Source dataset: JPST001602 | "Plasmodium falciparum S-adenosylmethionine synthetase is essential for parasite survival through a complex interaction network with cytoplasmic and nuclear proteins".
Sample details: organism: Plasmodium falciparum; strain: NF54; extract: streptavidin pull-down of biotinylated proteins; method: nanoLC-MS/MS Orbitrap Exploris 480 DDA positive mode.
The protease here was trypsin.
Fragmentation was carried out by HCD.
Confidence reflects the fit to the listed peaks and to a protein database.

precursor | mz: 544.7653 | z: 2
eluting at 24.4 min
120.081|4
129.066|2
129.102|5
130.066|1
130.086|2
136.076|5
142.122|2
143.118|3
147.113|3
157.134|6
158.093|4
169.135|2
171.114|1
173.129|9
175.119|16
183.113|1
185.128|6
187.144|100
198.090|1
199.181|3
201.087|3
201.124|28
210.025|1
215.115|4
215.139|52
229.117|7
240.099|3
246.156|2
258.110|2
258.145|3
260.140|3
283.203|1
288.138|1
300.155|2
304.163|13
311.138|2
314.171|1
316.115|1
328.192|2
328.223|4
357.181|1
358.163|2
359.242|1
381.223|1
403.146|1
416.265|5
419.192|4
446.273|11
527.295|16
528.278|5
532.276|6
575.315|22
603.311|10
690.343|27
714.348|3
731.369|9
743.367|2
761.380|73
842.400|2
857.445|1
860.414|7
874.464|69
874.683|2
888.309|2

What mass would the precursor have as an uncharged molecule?
That works out to 1087.516 Da: (m/z − 1.00728) × 2.

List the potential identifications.
DLEQALDER - 0.99

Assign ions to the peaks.
y1-NH3: 158.093
y1: 175.119
a2: 201.124
b2: 229.117
y2: 304.163
y6-H2O^2+: 357.181
b3: 358.163
y3: 419.192
y4: 532.276
y5: 603.311
y6-NH3: 714.348
y6: 731.369
y7-H2O: 842.400
y7: 860.414

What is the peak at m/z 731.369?
mz=731.369; ion=y6; description=the last 6 residues (QALDER), charge 1+

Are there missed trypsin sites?
Missed sites: 0.

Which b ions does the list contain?
b2 and b3.

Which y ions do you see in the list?
y1, y2, y3, y4, y5, y6 and y7.